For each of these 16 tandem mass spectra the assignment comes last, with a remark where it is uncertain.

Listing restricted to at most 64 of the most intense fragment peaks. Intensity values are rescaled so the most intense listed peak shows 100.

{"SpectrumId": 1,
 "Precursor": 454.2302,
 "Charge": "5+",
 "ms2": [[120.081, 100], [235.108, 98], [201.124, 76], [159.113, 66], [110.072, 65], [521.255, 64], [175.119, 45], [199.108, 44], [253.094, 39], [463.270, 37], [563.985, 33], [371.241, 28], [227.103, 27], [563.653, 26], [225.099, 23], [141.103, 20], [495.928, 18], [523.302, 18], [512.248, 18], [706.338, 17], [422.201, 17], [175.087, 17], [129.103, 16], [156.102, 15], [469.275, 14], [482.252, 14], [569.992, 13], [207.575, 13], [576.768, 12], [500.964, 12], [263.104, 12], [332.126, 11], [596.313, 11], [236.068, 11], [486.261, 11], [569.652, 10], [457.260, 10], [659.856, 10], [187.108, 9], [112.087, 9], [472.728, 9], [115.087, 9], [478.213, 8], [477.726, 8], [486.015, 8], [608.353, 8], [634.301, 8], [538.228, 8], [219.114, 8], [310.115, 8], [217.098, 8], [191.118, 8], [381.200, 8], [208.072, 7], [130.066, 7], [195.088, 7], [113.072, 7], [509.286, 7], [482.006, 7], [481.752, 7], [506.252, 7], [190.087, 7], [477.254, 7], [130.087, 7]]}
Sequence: DIDHGMISVRPPSRPAS[Phospho]PVR
Certainty: 90%
Calculated mass: 2266.1042 Da | Matched intensity: 25% | Cleavages seen: 6 of 19
Assigned peaks:
201.124 → a2
110.072 → H immonium
175.119 → y1
371.241 → y3
495.928 → y13+++
523.302 → y10-H3PO4++
706.338 → y6
596.313 → y16+++
112.087 → R-NH3 immonium
608.353 → y6-H3PO4
538.228 → b5
310.115 → int. DHG
509.286 → int. PSRPA

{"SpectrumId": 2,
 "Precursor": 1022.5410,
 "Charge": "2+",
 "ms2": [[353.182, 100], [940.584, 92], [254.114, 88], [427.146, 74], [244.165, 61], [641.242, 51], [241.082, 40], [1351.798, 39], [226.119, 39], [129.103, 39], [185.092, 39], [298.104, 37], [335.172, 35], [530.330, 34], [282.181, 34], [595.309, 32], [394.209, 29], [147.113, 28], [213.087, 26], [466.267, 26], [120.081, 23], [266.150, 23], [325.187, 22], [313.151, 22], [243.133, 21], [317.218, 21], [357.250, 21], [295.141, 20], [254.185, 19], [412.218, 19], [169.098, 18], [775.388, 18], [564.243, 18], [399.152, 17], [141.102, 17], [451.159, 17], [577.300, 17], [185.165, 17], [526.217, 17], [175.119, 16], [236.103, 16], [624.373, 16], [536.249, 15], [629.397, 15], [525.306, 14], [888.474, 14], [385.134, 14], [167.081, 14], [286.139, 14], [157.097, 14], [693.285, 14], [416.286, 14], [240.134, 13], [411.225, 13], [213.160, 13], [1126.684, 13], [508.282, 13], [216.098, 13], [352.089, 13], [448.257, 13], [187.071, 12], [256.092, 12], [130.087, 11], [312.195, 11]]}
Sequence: S[Phospho]PSVLEPQSVPTLVNVGLK
Certainty: 50%
Could also be: SPS[Phospho]VLEPQSVPTLVNVGLK (45%)
Assigned peaks, taking the likeliest candidate:
353.182 → b4-H3PO4
940.584 → y9
254.114 → b3-H3PO4
1351.798 → y13
129.103 → y1-H2O
530.330 → y5
595.309 → b6-H3PO4
147.113 → y1
466.267 → b5-H3PO4
313.151 → int. PQS
317.218 → y3
295.141 → int. PQS-H2O
412.218 → int. PQSV
564.243 → b5
451.159 → b4
624.373 → int. PTLVNV
536.249 → a5
629.397 → y6
525.306 → int. PTLVN
167.081 → b2-H3PO4
693.285 → b6
416.286 → y4
1126.684 → y11
352.089 → b3
130.087 → y1-NH3

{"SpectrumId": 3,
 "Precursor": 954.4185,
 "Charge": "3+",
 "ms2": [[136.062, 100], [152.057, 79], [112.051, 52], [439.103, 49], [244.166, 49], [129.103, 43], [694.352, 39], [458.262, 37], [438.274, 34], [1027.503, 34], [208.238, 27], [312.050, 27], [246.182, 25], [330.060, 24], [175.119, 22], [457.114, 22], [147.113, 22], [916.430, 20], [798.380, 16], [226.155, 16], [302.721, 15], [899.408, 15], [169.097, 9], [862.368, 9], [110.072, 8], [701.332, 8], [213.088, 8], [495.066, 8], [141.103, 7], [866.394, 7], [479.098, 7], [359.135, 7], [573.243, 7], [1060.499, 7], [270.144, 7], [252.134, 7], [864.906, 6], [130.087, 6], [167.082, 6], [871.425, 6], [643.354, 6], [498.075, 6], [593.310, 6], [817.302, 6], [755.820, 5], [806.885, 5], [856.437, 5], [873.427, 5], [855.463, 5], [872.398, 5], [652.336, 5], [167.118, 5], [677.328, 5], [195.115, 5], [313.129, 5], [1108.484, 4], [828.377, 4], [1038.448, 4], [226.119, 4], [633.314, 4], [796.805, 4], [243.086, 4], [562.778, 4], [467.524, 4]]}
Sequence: [Acetyl]-MENRPASAKPATTAS[Phospho]T[Phospho]PSQSSTPDVK
Certainty: 15%
Could also be: [Acetyl]-MENRPASAKPATTAST[Phospho]PS[Phospho]QSSTPDVK (10%); [Acetyl]-MENRPASAKPATTASTPS[Phospho]QSST[Phospho]PDVK (5%); [Acetyl]-MENRPASAKPATTASTPSQS[Phospho]ST[Phospho]PDVK (5%)
Assigned peaks, taking the likeliest candidate:
129.103 → y1-H2O
458.262 → y4
1027.503 → b9
246.182 → y2
147.113 → y1
899.408 → b8
573.243 → b4
130.087 → y1-NH3
828.377 → b7
562.778 → b10++

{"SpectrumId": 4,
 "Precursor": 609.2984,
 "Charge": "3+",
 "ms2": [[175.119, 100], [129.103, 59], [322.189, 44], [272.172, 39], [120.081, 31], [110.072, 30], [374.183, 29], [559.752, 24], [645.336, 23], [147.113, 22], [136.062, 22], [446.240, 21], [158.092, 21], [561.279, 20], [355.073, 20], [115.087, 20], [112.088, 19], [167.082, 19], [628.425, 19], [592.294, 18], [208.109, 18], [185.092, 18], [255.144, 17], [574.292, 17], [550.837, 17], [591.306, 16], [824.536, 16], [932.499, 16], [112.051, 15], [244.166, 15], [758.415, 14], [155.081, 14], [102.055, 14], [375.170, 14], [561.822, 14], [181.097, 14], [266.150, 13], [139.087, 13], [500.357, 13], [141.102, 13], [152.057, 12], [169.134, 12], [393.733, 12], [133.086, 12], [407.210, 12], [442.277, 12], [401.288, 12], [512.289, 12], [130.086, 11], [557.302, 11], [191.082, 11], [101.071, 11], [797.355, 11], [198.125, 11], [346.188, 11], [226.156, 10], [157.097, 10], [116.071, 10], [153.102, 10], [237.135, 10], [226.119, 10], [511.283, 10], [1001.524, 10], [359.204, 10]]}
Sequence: GRSSVATS[Phospho]EIIAQSPSR
Certainty: 35%
Could also be: GRSSVAT[Phospho]SEIIAQSPSR (20%); GRSS[Phospho]VATSEIIAQSPSR (20%); GRS[Phospho]SVATSEIIAQSPSR (15%)
Assigned peaks, taking the likeliest candidate:
175.119 → y1
645.336 → y6
446.240 → y4
158.092 → y1-NH3
112.088 → R-NH3 immonium
574.292 → y5
758.415 → y7
102.055 → E immonium
101.071 → Q immonium
359.204 → y3

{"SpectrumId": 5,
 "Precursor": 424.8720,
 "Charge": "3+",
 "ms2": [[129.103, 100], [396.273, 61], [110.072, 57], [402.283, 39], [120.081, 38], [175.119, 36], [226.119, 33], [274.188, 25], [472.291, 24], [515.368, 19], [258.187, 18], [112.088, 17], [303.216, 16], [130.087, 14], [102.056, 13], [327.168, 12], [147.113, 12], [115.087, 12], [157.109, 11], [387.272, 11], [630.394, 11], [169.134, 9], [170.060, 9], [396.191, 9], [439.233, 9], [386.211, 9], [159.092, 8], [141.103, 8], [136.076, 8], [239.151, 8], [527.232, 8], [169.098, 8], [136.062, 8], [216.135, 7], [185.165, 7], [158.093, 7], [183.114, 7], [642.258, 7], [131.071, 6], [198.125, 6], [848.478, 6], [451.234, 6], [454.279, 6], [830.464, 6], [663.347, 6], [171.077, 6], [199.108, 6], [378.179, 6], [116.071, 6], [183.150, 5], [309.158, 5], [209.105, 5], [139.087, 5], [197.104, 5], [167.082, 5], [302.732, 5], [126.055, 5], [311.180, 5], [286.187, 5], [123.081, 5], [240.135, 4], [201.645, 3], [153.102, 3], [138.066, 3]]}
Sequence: ES[Phospho]KSMDLVRK
Certainty: 70%
Could also be: ESKS[Phospho]MDLVRK (30%)
Assigned peaks, taking the likeliest candidate:
129.103 → y1-H2O
402.283 → y3
515.368 → y4
258.187 → y4++
112.088 → R-NH3 immonium
303.216 → y2
130.087 → y1-NH3
102.056 → a1
327.168 → b3-H3PO4
147.113 → y1
630.394 → y5
830.464 → y7-H2O
286.187 → y2-NH3
201.645 → y3++

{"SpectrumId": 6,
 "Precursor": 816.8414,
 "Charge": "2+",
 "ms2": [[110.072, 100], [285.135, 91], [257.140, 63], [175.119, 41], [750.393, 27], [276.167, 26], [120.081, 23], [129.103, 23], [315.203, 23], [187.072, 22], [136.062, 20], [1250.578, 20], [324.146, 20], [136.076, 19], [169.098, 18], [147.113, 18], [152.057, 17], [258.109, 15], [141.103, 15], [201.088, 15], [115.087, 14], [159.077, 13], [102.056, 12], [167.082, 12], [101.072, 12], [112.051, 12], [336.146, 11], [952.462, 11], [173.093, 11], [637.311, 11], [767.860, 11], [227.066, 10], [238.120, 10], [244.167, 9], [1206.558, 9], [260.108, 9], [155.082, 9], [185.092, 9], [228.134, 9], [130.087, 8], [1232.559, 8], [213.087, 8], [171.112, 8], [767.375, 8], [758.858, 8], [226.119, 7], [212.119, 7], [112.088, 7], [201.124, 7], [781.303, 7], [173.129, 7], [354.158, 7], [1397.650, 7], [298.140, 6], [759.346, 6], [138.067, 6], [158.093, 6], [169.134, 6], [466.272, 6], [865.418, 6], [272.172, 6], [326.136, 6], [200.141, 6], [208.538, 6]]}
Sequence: HFS[Phospho]QTSDLGNYQR
Certainty: 60%
Could also be: HFSQT[Phospho]SDLGNYQR (25%); HFSQTS[Phospho]DLGNYQR (10%)
Assigned peaks, taking the likeliest candidate:
110.072 → H immonium
285.135 → b2
257.140 → a2
175.119 → y1
750.393 → y6
120.081 → F immonium
1250.578 → y11-H3PO4
136.076 → Y immonium
101.072 → Q immonium
952.462 → y8
637.311 → y5
767.860 → parent-H3PO4++
171.112 → int. LG
112.088 → R-NH3 immonium
354.158 → b3-H3PO4
1397.650 → y12-H3PO4
158.093 → y1-NH3
865.418 → y7

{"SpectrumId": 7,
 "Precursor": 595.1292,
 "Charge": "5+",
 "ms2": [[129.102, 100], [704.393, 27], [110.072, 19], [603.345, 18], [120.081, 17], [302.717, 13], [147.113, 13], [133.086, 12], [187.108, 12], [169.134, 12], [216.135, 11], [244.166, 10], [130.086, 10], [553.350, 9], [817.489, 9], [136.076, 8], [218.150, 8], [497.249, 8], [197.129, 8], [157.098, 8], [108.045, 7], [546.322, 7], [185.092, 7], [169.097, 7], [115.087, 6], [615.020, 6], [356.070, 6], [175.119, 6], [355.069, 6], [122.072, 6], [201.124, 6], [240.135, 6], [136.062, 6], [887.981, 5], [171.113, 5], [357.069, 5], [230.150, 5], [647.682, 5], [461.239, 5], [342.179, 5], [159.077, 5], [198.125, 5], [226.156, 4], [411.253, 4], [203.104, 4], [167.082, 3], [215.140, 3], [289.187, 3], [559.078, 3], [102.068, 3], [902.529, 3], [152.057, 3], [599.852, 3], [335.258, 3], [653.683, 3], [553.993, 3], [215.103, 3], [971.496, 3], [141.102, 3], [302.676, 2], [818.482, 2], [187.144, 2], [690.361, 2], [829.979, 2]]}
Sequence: TTKPLGSSLNKKPASLAPS[Phospho]PVITGSSKPK
Certainty: 35%
Could also be: TTKPLGSSLNKKPAS[Phospho]LAPSPVITGSSKPK (25%); TTKPLGS[Phospho]SLNKKPASLAPSPVITGSSKPK (10%); TTKPLGSS[Phospho]LNKKPASLAPSPVITGSSKPK (10%)
Assigned peaks, taking the likeliest candidate:
129.102 → y1-H2O
704.393 → y7
603.345 → y6
147.113 → y1
244.166 → y2
130.086 → y1-NH3
817.489 → y8
157.098 → b3-H2O++
546.322 → y5
185.092 → b2-H2O
230.150 → y4++
226.156 → y2-H2O
203.104 → b2
653.683 → b19+++
971.496 → b19-NH3++

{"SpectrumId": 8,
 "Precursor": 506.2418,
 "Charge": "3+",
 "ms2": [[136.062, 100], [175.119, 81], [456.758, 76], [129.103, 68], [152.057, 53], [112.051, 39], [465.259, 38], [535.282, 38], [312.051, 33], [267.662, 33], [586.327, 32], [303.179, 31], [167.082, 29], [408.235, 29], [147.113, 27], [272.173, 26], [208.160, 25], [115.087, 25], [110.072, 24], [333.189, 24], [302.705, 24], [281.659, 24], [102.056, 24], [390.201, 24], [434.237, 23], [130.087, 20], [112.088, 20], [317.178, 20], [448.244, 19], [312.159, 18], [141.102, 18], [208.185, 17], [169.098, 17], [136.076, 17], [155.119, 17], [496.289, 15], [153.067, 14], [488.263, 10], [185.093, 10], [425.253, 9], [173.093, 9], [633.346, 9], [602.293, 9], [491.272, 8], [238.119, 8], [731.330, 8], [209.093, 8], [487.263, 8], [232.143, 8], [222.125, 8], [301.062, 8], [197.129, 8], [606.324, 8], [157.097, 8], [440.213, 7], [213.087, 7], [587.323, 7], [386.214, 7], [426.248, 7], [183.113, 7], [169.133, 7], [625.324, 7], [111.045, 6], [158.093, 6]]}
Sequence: KNS[Phospho]IAESTATTTGR
Certainty: 70%
Could also be: KNSIAES[Phospho]TATTTGR (15%); KNSIAEST[Phospho]ATTTGR (5%)
Assigned peaks, taking the likeliest candidate:
175.119 → y1
535.282 → y5
333.189 → y3
102.056 → E immonium
434.237 → y4
112.088 → R-NH3 immonium
496.289 → b5-H3PO4
425.253 → b4-H3PO4
232.143 → y2
606.324 → y6
625.324 → b6-H3PO4
158.093 → y1-NH3

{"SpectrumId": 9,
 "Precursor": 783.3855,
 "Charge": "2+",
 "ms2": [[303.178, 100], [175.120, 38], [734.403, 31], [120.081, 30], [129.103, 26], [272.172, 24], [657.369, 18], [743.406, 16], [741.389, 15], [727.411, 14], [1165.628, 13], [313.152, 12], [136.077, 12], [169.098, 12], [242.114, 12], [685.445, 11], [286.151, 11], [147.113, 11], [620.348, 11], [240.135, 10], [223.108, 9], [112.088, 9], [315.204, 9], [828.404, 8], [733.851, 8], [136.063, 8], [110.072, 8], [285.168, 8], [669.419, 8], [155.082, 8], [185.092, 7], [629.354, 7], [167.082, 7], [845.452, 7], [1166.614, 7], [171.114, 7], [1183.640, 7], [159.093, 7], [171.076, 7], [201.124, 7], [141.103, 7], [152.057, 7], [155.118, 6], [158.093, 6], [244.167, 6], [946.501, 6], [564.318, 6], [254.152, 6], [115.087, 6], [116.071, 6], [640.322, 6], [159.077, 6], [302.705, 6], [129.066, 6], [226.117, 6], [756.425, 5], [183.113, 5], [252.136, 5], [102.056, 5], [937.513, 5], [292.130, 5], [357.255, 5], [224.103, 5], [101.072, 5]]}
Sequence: LDSVTRS[Phospho]PVLDQR
Certainty: 80%
Could also be: LDS[Phospho]VTRSPVLDQR (5%)
Assigned peaks, taking the likeliest candidate:
303.178 → y2
175.120 → y1
734.403 → parent-H3PO4++
741.389 → b7-H3PO4
727.411 → y6
1165.628 → b11-H3PO4
286.151 → y2-NH3
620.348 → y11-H3PO4++
112.088 → R-NH3 immonium
285.168 → y2-H2O
201.124 → a2
158.093 → y1-NH3
937.513 → b9-H3PO4
101.072 → Q immonium

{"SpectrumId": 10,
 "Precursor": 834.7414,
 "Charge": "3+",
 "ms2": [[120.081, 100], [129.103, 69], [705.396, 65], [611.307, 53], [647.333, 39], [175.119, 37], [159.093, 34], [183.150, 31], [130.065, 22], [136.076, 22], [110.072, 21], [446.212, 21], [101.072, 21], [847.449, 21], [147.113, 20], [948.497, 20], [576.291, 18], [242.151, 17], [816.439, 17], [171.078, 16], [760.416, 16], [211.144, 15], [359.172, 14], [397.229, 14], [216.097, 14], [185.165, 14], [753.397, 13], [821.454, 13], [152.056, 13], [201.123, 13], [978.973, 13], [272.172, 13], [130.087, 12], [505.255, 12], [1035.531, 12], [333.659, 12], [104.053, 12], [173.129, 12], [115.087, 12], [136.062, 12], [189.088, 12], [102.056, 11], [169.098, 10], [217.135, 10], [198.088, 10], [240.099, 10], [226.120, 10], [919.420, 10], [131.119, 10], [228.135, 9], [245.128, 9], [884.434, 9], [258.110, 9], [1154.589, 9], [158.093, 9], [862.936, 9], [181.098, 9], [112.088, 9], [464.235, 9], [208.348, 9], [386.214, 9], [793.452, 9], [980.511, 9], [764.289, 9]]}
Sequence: GWRQT[Phospho]PILQSTSSFQPFNSLK
Certainty: 90%
Calculated mass: 2501.2104 Da | Matched intensity: 41% | Cleavages seen: 5 of 20
Assigned peaks:
120.081 → F immonium
129.103 → y1-H2O
705.396 → y6
611.307 → b5-H3PO4
159.093 → W immonium
101.072 → Q immonium
147.113 → y1
816.439 → y7-NH3
359.172 → int. PFN
821.454 → b7-H3PO4
978.973 → y17-H2O++
130.087 → y1-NH3
919.420 → b7
1154.589 → y10
112.088 → R-NH3 immonium
980.511 → y8

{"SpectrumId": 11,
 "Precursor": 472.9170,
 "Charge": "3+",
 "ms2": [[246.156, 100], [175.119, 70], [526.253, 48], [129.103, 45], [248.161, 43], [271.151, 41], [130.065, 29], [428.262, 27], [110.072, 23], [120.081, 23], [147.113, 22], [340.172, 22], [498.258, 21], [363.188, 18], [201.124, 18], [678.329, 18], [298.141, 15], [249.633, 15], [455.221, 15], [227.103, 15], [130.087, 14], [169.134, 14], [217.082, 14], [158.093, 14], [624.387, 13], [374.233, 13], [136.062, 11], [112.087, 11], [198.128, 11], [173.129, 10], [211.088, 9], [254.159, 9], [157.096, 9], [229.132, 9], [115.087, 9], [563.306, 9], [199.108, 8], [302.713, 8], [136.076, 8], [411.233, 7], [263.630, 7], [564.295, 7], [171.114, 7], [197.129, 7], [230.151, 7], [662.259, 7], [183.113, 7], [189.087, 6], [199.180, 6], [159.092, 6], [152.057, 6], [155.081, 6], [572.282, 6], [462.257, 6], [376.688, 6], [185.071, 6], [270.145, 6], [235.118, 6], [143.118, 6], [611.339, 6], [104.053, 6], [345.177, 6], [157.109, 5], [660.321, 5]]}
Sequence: RPTSAS[Phospho]LPVPGVR
Certainty: 45%
Could also be: RPTS[Phospho]ASLPVPGVR (30%); RPT[Phospho]SASLPVPGVR (15%)
Assigned peaks, taking the likeliest candidate:
175.119 → y1
428.262 → y4
158.093 → y1-NH3
624.387 → y6
112.087 → R-NH3 immonium
254.159 → b2
411.233 → y4-NH3
572.282 → b11++
157.109 → y1-H2O

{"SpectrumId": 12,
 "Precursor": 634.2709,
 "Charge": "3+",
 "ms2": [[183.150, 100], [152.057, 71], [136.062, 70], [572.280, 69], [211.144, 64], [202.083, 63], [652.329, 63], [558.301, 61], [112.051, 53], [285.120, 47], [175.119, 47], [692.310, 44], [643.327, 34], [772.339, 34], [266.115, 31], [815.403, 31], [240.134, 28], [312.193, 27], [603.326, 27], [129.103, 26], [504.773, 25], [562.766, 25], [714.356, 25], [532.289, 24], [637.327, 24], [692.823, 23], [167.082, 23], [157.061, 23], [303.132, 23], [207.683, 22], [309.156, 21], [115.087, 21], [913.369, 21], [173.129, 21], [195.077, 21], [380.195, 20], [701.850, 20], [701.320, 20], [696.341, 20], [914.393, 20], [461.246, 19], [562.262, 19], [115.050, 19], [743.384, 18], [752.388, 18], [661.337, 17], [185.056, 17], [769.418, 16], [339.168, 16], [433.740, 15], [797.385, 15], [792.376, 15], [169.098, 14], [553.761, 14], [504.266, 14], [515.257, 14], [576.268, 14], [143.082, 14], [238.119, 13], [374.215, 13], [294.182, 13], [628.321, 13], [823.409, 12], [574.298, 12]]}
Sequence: SNTVS[Phospho]SVRS[Phospho]GYAASAQR
Certainty: 50%
Could also be: SNTVSS[Phospho]VRS[Phospho]GYAASAQR (30%); SNT[Phospho]VSSVRS[Phospho]GYAASAQR (5%); SNTVS[Phospho]S[Phospho]VRSGYAASAQR (5%)
Assigned peaks, taking the likeliest candidate:
202.083 → b2
285.120 → b3-H2O
175.119 → y1
603.326 → y6
532.289 → y5
303.132 → b3
701.320 → y13-H3PO4++
461.246 → y4
185.056 → b2-NH3
515.257 → y5-NH3
374.215 → y3
823.409 → y8
574.298 → y11-H3PO4++

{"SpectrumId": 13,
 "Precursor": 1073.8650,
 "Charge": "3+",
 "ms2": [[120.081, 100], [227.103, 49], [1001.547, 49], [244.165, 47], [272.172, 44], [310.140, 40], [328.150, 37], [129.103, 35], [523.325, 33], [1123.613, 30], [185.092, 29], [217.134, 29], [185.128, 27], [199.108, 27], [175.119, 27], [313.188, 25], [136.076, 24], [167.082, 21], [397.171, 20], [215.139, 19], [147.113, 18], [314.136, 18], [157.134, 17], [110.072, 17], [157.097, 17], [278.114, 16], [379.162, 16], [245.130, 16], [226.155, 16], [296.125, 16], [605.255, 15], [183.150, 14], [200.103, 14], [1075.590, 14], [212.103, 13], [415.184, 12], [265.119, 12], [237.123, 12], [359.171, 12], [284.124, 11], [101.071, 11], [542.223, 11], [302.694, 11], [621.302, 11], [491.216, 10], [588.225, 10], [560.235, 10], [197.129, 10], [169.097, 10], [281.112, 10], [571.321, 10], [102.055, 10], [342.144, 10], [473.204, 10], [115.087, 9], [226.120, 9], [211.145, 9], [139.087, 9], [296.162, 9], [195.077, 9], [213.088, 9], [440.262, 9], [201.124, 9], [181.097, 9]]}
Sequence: LASPETYNPFPTFSYTGPLRPVYPLS[Phospho]PK
Certainty: 90%
Calculated mass: 3218.5730 Da | Matched intensity: 51% | Cleavages seen: 4 of 27
Assigned peaks:
120.081 → F immonium
1001.547 → y18-H3PO4++
244.165 → y2
310.140 → int. PET-H2O
328.150 → int. PET
129.103 → y1-H2O
523.325 → y5-H3PO4
1123.613 → y20-H3PO4++
185.128 → b2
313.188 → y3-H3PO4
136.076 → Y immonium
147.113 → y1
314.136 → int. SPE
157.134 → a2
157.097 → y3-H3PO4++
379.162 → int. TYN
226.155 → y2-H2O
296.125 → int. SPE-H2O
605.255 → int. PETYN
415.184 → int. SPET
359.171 → int. NPF
621.302 → y5
491.216 → int. PETY
102.055 → E immonium

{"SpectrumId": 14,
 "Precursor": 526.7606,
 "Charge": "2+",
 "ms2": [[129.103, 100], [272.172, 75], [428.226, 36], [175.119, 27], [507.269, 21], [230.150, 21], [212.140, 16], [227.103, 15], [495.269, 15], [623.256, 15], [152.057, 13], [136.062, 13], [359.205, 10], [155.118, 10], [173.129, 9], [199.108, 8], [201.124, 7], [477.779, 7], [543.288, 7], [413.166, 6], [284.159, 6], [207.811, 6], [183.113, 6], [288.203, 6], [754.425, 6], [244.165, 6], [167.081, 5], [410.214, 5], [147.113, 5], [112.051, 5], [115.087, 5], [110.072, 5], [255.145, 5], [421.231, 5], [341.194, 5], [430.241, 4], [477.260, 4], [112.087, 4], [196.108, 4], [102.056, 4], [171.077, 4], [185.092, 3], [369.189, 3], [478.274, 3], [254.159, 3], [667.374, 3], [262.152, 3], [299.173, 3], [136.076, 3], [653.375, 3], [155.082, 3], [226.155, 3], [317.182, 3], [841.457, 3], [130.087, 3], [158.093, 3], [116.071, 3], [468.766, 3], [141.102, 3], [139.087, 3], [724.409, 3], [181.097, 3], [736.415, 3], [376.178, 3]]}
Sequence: LSTKPSS[Phospho]PR
Certainty: 80%
Could also be: LSTKPS[Phospho]SPR (15%)
Assigned peaks, taking the likeliest candidate:
272.172 → y2
428.226 → y4-H3PO4
175.119 → y1
623.256 → y5
173.129 → a2
201.124 → b2
284.159 → b3-H2O
183.113 → b2-H2O
754.425 → y7-H3PO4
255.145 → y2-NH3
421.231 → y8-H3PO4++
341.194 → y3-H3PO4
112.087 → R-NH3 immonium
254.159 → y2-H2O
299.173 → int. STK-H2O
653.375 → y6-H3PO4
317.182 → int. STK
841.457 → y8-H3PO4
158.093 → y1-NH3
376.178 → y6++

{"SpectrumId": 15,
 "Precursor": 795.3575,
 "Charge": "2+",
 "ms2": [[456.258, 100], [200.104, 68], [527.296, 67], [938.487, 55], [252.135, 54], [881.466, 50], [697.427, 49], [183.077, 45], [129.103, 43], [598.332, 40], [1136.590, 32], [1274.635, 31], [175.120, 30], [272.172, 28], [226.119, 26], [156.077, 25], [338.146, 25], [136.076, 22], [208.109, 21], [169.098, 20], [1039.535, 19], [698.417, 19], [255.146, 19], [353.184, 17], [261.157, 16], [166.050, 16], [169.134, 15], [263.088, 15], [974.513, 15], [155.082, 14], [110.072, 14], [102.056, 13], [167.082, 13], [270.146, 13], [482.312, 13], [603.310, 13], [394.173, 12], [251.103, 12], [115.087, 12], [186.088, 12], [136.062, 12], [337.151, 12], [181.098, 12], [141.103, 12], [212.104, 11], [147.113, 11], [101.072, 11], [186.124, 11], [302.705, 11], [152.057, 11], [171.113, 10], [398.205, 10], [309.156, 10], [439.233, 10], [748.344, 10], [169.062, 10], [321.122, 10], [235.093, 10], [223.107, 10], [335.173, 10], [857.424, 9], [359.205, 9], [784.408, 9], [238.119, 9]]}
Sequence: AQSS[Phospho]PTGPWAAPSPR
Certainty: 95%
Calculated mass: 1588.7035 Da | Matched intensity: 49% | Cleavages seen: 12 of 14
Assigned peaks:
456.258 → y4
200.104 → b2
527.296 → y5
938.487 → y9
881.466 → y8
183.077 → b2-NH3
598.332 → y6
1136.590 → y11
175.120 → y1
272.172 → y2
169.098 → int. AP
1039.535 → y10
255.146 → y2-NH3
353.184 → int. PTGP
155.082 → int. GP
603.310 → y12-H3PO4++
141.103 → int. AP-CO
101.072 → Q immonium
439.233 → y4-NH3
359.205 → y3
784.408 → y7

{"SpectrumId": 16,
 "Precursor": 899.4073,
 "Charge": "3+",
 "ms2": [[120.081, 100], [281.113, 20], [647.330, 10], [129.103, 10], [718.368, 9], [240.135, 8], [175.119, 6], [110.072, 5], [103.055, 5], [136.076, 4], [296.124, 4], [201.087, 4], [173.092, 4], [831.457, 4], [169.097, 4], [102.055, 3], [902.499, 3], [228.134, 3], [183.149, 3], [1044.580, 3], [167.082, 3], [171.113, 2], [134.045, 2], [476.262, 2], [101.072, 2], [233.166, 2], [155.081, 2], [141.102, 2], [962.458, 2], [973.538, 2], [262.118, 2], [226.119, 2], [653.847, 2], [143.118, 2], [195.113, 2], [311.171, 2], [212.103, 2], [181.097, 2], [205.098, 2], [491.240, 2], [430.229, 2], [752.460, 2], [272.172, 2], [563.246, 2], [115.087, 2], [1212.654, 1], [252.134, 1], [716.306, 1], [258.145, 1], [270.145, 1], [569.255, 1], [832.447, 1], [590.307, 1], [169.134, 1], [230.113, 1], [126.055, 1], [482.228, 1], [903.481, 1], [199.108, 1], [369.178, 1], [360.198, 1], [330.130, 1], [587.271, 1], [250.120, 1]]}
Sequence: S[Phospho]VPSEPSTPVAAS[Phospho]NPAAAAIAGVMANR
Certainty: 30%
Could also be: S[Phospho]VPSEPST[Phospho]PVAASNPAAAAIAGVMANR (15%); SVPSEPST[Phospho]PVAAS[Phospho]NPAAAAIAGVMANR (15%); SVPS[Phospho]EPSTPVAAS[Phospho]NPAAAAIAGVMANR (10%)
Assigned peaks, taking the likeliest candidate:
647.330 → y6
718.368 → y7
175.119 → y1
831.457 → y8
169.097 → b2-H3PO4
102.055 → E immonium
902.499 → y9
1044.580 → y11
973.538 → y10
491.240 → y4
1212.654 → y13
590.307 → y5
482.228 → b5-H3PO4
360.198 → y3

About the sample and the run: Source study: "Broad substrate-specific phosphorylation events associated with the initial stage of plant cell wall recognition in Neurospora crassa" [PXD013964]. The sample was sourced from Neurospora crassa. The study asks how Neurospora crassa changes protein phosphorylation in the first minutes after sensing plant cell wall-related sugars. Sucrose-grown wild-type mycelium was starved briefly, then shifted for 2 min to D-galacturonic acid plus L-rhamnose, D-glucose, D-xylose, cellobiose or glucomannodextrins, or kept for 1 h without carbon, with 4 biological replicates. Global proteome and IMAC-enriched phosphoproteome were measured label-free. The digesting enzyme was trypsin. Data acquired on Q Exactive.